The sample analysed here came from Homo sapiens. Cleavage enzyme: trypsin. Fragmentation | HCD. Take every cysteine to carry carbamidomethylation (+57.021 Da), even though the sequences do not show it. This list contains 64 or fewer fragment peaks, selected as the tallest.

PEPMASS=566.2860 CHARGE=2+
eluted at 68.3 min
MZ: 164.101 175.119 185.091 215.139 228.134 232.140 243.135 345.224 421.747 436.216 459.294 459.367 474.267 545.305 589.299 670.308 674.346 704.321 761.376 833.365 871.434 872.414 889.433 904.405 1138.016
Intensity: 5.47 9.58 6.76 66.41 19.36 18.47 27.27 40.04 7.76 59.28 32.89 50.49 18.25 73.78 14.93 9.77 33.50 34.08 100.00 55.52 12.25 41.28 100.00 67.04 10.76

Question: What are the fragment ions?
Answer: 175.119 is y1; 232.140 is y2; 345.224 is y3; 474.267 is y4; 545.305 is y5; 674.346 is y6; 761.376 is y7; 889.433 is y8; 243.135 is b2; 872.414 is y8-NH3; 436.216 is y8-H2O^2; 215.139 is a2

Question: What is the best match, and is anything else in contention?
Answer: LEQSEAQ(deam)LGR, probability 0.99

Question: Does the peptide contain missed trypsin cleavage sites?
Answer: Zero.

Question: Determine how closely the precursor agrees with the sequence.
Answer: Theory gives m/z 566.2857; the error is then +0.6 ppm.